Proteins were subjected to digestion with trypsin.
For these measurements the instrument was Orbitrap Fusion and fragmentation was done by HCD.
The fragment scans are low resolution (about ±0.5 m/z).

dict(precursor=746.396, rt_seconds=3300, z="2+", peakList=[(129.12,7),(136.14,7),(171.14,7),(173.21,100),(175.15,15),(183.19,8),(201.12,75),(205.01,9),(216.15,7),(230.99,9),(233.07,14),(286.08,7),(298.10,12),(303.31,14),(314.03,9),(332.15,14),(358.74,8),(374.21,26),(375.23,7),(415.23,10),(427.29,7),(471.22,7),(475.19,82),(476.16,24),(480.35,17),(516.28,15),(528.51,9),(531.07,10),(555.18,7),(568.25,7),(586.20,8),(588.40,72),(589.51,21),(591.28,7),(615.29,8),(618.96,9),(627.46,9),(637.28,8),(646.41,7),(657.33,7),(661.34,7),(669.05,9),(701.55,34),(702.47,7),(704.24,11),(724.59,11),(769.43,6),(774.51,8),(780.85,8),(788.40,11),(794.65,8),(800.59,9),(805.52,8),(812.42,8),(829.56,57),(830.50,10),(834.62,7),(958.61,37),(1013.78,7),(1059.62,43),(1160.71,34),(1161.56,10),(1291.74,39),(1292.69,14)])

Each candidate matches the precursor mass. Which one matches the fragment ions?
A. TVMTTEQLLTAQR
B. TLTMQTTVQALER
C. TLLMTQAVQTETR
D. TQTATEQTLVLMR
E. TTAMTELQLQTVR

Candidate A. Matched b and y ions by option: 15 for A, 2 for B, 1 for C, 2 for D and 2 for E.

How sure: firm, 99%
Identified fragments: a_2 173.21; y_1 175.15; b_2-H2O 183.19; b_2 201.12; y_2 303.31; b_3 332.15; y_3 374.21; y_3 M+1 375.23; b_4-H2O 415.23; y_4 475.19; y_4 M+1 476.16; b_5-H2O 516.28; y_5 588.40; y_5 M+1 589.51; y_6 701.55; y_6 M+1 702.47; b_7-NH3 774.51; y_7-NH3 812.42; y_7 829.56; y_7 M+1 830.50; y_8 958.61; y_9 1059.62; y_10 1160.71; y_10 M+1 1161.56; y_11 1291.74; y_11 M+1 1292.69